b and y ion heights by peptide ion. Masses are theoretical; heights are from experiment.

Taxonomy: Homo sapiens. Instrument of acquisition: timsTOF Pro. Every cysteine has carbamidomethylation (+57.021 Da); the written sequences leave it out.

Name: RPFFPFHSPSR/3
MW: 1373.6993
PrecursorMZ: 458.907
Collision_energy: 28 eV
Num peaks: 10
359.204 70 y3
401.230 59 b3
446.236 41 y4
548.298 80 b4
583.295 35 y5
645.351 100 b5
730.363 26 y6
792.419 56 b6
827.416 30 y7
1121.553 17 y9

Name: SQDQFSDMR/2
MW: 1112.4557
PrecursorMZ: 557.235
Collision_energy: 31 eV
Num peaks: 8
306.159 45 y2
421.186 45 y3
459.183 23 b4
508.218 47 y4
655.287 100 y5
783.345 30 y6
808.311 29 b7
898.372 74 y7

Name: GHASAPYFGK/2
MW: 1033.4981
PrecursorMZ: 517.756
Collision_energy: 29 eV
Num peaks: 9
351.203 44 y3
424.194 46 b5
521.247 84 b6
611.319 79 y5
682.356 100 y6
769.388 46 y7
831.378 42 b8
840.425 50 y8
888.400 46 b9

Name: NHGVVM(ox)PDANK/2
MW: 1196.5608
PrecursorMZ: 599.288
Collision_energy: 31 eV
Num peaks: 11
332.193 100 y3
408.199 73 b4
447.220 64 y4
507.267 63 b5
544.273 58 y5
654.303 71 b6
691.308 73 y6
790.376 65 y7
866.383 39 b8
889.445 49 y8
946.466 97 y9

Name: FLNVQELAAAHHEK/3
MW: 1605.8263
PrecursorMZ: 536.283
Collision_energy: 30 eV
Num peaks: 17
375.203 72 b3
413.214 32 y3
474.271 58 b4
503.259 96 y9²⁺
550.273 76 y4
567.289 61 y10²⁺
602.330 73 b5
616.823 70 y11²⁺
621.310 100 y5
673.844 15 y12²⁺
692.347 54 y6
730.386 75 y13²⁺
731.372 63 b6
763.385 61 y7
876.469 53 y8
1005.511 37 y9
1133.570 53 y10

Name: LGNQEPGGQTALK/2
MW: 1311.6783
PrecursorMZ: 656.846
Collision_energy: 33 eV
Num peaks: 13
285.156 51 b3
413.214 100 b4
432.282 67 y4
542.257 47 b5
560.340 28 y5
617.362 52 y6
674.383 5 y7
753.353 54 b8
771.436 98 y8
881.411 54 b9
900.479 63 y9
1142.580 25 y11
1199.601 38 y12

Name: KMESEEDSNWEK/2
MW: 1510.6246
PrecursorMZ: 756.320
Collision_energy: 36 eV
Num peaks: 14
276.155 100 y2
476.217 71 b4
605.260 16 b5
663.310 66 y5
734.303 54 b6
778.337 59 y6
849.329 20 b7
907.379 70 y7
1036.422 54 y8
1050.404 69 b9
1123.454 50 y9
1236.484 59 b10
1252.496 38 y10
1383.537 30 y11

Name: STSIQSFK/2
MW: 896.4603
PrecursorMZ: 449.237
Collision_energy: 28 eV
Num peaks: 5
294.181 82 y2
381.213 100 y3
509.272 86 y4
622.356 87 y5
709.388 87 y6

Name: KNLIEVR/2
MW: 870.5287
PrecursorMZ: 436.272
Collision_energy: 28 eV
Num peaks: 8
274.187 36 y2
356.229 21 b3
403.230 16 y3
469.313 10 b4
516.314 39 y4
598.356 12 b5
629.398 19 y5
743.441 100 y6